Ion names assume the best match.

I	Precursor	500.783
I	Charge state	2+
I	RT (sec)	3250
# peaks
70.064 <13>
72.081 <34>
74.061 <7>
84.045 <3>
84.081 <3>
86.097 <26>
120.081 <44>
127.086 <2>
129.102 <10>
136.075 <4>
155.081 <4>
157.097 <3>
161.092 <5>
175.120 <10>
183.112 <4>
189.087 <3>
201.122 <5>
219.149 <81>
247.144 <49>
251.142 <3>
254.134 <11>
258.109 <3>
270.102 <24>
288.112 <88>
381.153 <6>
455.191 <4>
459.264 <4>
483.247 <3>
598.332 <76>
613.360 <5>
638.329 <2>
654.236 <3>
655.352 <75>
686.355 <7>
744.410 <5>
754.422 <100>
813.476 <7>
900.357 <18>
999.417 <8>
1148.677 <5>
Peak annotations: 175.120: y1 +R; 251.142: y5++; 598.332: y6 +P; 655.352: y7 +G; 754.422: y8 +V; 247.144: b2 +FV; 638.329: y7-NH3; 219.149: a2; 127.086: GP-CO internal; 129.102: VG-CO internal; 155.081: GP internal; 157.097: VG internal; 70.064: Imm-P; 72.081: Imm-V; 74.061: Imm-T; 120.081: Imm-F
Assignment: FVVGPPGATR
How sure: confident, 99%
Neutral mass: 999.551 Da; Stretches of unproven order: F1-V2, P6-T9

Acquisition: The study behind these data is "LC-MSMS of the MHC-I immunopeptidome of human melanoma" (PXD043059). Sample organism: Homo sapiens. The peptides were measured without protease digestion. Tandem mass spectra were obtained on orbitrap.